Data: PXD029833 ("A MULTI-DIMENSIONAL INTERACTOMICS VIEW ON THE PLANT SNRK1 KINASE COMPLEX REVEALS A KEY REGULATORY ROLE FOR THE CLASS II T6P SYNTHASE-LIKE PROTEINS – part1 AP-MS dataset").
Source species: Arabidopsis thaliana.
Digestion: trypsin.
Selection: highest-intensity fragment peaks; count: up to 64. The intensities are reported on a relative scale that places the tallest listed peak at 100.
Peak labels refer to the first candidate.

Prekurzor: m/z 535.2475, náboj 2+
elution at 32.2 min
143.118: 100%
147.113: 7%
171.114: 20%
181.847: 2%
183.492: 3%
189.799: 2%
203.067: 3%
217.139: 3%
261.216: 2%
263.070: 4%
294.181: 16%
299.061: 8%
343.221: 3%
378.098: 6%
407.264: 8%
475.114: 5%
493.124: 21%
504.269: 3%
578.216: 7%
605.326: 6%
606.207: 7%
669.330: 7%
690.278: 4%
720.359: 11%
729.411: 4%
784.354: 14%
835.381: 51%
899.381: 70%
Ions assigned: 143.12 (a2+); 147.11 (y1+); 171.11 (b2+); 263.07 (internal DM[+15.9949]); 294.18 (y2+); 378.10 (internal DDM[+15.9949]); 407.26 (y3+); 493.12 (internal DDM[+15.9949]D); 605.33 (y5-CH4SO+); 669.33 (y5+); 720.36 (y6-CH4SO+); 784.35 (y6+); 835.38 (y7-CH4SO+); 899.38 (y7+)
Peptide matches:
1. GIDDM[+15.9949]DIFK [very high]
Theoretical neutral mass: 1068.4798 Da
Error: +0.6 ppm
Share of listed intensity explained: 86%
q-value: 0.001
Precursor neutral mass: 1068.480 Da
Peptide ends: one end was not made by the enzyme
Residues the ladder does not order: G1-I2, M5-D6